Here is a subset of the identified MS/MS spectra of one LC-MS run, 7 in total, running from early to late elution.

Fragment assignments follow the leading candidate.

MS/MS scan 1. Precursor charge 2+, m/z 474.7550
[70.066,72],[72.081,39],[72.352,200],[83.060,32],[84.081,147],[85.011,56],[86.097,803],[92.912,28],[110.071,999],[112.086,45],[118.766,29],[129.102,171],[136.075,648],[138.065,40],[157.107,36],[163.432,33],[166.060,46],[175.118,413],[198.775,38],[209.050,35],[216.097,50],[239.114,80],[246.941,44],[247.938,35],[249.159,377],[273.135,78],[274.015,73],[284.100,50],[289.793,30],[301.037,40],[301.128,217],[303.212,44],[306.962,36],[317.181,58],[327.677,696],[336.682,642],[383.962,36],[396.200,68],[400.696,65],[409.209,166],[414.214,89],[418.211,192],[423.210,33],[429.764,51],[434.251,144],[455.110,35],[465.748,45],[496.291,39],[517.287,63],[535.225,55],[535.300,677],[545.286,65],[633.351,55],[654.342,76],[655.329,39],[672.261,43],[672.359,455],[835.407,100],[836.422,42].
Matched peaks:
- K-17 immonium, 84.081
- L/I immonium, 86.097
- H immonium, 110.071
- R-17 immonium, 112.086
- Y immonium, 136.075
- y1-18, 157.107
- y1, 175.118
- internal HT, 239.114
- a2, 249.159
- internal YH-28, 273.135
- internal YH, 301.128
- y2, 303.212
- y5-18^2+, 327.677
- y5^2+, 336.682
- b3-18, 396.200
- y6-18^2+, 409.209
- b3, 414.214
- y6^2+, 418.211
- y3, 434.251
- prec-18^2+, 465.748
- y4-18, 517.287
- y4, 535.300
- y5-18, 654.342
- y5-17, 655.329
- y5, 672.359
- y6, 835.407
Putative peptide: IYHTMKR
Conf.: near certain
Mods: none
Stretches of unproven order: none

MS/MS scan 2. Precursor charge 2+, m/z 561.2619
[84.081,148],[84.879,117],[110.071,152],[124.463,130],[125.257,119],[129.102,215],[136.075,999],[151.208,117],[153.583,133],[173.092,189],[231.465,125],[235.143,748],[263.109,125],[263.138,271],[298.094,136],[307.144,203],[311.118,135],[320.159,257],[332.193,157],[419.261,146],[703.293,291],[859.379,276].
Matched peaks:
- K-17 immonium, 84.081
- H immonium, 110.071
- y1-18, 129.102
- Y immonium, 136.075
- a2, 235.143
- b2, 263.138
- internal HC(+57.02), 298.094
- y2, 307.144
- b3, 320.159
- y6, 703.293
- y8, 859.379
Putative peptide: VYGVMGAHC(+57.02)K
Conf.: very likely
Mods: carbamidomethylation on C9
Stretches of unproven order: V1-Y2, M5-H8, C9-K10

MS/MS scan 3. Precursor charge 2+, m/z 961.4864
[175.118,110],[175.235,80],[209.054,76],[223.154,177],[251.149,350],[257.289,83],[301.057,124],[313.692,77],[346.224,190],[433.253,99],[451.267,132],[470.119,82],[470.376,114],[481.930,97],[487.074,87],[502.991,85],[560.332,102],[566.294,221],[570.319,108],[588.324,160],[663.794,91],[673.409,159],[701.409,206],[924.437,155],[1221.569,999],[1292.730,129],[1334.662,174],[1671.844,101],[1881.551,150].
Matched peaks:
- y1, 175.118
- a2, 223.154
- b2, 251.149
- b3-18, 346.224
- b4-18, 433.253
- b4, 451.267
- a5, 560.332
- y4, 566.294
- b5-18, 570.319
- b5, 588.324
- a6, 673.409
- b6, 701.409
- y8, 924.437
- y11, 1221.569
- y12, 1334.662
- y15, 1671.844
Putative peptide: HLLSHLPAEGSVDEVYR
Conf.: very likely
Mods: none
Stretches of unproven order: H1-L2, L3-S4, P7-E9, G10-D13, E14-Y16

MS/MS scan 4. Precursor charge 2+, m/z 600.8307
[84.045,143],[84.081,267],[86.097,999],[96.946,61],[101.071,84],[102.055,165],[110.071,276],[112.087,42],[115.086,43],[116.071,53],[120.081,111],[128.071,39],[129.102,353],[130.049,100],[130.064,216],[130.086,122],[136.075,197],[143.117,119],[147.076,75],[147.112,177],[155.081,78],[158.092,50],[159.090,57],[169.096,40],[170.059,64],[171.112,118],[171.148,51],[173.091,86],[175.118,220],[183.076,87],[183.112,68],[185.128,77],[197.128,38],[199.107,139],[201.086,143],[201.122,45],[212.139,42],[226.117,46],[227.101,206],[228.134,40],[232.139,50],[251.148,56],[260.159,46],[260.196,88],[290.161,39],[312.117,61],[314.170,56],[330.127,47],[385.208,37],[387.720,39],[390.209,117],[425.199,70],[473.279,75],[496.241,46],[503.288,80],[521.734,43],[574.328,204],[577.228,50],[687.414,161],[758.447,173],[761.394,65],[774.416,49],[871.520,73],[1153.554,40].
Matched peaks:
- E-18 immonium, 84.045
- L/I immonium, 86.097
- a1, 102.055
- R-17 immonium, 112.087
- y1-17, 158.092
- a2, 173.091
- y1, 175.118
- b2-18, 183.076
- b2, 201.086
- b3-18, 312.117
- internal AEL, 314.170
- b3, 330.127
- internal AELA, 385.208
- y4, 390.209
- b4-18, 425.199
- b5-18, 496.241
- y5, 503.288
- y6, 574.328
- y7, 687.414
- y8, 758.447
- y9, 871.520
Putative peptide: EAELALALAGSR
Conf.: near certain
Mods: none
Stretches of unproven order: E1-A2, A9-S11

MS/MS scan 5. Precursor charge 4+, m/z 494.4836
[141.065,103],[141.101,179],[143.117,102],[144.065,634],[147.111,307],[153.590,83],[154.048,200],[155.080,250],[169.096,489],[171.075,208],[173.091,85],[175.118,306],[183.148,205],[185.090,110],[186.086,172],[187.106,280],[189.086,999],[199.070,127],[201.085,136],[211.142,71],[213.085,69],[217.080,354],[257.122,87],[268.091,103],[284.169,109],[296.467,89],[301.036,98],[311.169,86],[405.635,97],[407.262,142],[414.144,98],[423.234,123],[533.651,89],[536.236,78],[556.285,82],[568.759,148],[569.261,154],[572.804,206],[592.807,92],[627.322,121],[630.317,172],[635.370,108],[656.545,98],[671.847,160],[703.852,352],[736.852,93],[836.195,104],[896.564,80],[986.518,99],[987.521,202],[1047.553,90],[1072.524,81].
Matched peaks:
- y1, 147.111
- a2, 189.086
- b2-18, 199.070
- b2, 217.080
- y3, 407.262
- y10^2+, 592.807
- y5, 635.370
- y12^2+, 671.847
- y9, 1047.553
Putative peptide: DTSEAETGHAFGHLDFLK
Conf.: very likely
Mods: none
Stretches of unproven order: D1-T2, S3-E6, T7-G8, A10-H13, L14-D15, F16-L17

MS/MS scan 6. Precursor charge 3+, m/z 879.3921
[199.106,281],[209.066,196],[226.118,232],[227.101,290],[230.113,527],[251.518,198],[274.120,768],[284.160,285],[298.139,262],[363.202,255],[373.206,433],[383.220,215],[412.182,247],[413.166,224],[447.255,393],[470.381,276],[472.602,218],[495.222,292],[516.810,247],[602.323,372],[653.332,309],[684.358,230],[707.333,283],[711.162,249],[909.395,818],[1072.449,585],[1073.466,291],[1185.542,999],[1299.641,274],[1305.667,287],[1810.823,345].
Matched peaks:
- internal PE-28, 199.106
- internal PE, 227.101
- internal TQ, 230.113
- b2, 274.120
- internal PEA, 298.139
- y3-17, 373.206
- internal PEAN, 412.182
- y4, 447.255
- y6, 707.333
- y8, 909.395
- y9, 1072.449
- y10, 1185.542
- y16, 1810.823
Putative peptide: LC(+57.02)TQYC(+57.02)PEANTILYSDEMGKDK
Conf.: very likely
Mods: carbamidomethylation on C2 and carbamidomethylation on C6
Stretches of unproven order: L1-C2, T3-C6, P7-I12, S15-D16, E17-M18, G19-K22

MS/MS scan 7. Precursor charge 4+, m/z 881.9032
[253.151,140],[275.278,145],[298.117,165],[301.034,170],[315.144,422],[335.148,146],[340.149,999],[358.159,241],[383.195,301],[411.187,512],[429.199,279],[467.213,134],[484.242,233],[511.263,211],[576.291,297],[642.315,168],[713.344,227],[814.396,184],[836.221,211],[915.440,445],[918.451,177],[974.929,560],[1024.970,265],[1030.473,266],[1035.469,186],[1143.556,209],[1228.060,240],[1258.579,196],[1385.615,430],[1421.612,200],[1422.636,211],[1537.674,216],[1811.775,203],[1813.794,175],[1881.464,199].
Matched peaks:
- internal WQ, 315.144
- y2, 335.148
- b3-18, 340.149
- b3, 358.159
- b4-18, 411.187
- b4, 429.199
- internal PVWQ, 511.263
- y4, 576.291
- y5, 713.344
- y6, 814.396
- y7, 915.440
- y15^2+, 974.929
- y8, 1030.473
- y9, 1143.556
- y19^2+, 1228.060
- y10, 1258.579
- y14, 1811.775
Putative peptide: EIDAMPVWQMYLVHFQDYDLDTTHQIC(+57.02)R
Conf.: very likely
Mods: carbamidomethylation on C27
Stretches of unproven order: E1-D3, M5-Q9, M10-V13, F15-Y18, Q25-I26, C27-R28

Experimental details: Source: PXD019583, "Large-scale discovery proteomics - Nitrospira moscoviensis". Source species: Nitrospira moscoviensis. Deep discovery proteomics of the nitrite-oxidizing bacterium Nitrospira moscoviensis grown on nitrite in a membrane bioreactor, to confirm expression of a genome-scale metabolic model. A soluble/whole-cell protein digest was split into 8 high pH reversed-phase fractions, and a membrane protein fraction was digested with five protease schemes; each was injected in duplicate. The proteins were cleaved with trypsin. Instrument: Q Exactive.